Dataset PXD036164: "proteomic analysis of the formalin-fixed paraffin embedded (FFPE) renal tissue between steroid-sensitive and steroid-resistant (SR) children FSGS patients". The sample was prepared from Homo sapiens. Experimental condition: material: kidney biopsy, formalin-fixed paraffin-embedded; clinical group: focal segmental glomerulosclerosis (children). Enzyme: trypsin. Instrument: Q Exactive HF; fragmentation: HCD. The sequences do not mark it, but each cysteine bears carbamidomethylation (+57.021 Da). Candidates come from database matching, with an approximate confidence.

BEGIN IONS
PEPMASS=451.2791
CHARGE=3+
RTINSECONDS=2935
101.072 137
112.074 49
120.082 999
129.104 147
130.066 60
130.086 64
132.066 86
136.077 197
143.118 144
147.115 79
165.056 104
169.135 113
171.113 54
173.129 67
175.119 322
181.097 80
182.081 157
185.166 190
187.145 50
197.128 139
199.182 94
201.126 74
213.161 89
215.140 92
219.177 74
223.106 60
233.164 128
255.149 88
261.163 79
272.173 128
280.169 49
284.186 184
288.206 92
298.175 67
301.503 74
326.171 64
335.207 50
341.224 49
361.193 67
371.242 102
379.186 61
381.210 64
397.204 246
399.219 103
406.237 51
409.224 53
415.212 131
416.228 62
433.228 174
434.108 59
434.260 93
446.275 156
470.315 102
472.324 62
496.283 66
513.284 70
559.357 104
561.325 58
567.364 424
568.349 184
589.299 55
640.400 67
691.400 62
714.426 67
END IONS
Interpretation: VLQPTVFPVVPR
Chance of being right: 0.99
Elemental formula: C65H106N16O15 | Calculated mass: 1350.8024 Da | Precursor error: +9.7 ppm | Bond coverage: 7 of 11 | Organism: Homo sapiens
Fragment matches: 175.119 -> y1, 272.173 -> y2, 371.242 -> y3, 470.315 -> y4, 567.364 -> y5, 284.186 -> y5++, 213.161 -> b2, 341.224 -> b3, 255.149 -> y2-NH3, 561.325 -> y10-H2O++, 185.166 -> a2, 280.169 -> PTV-H2O internal, 298.175 -> PTV internal, 101.072 -> imm. Q, 120.082 -> imm. F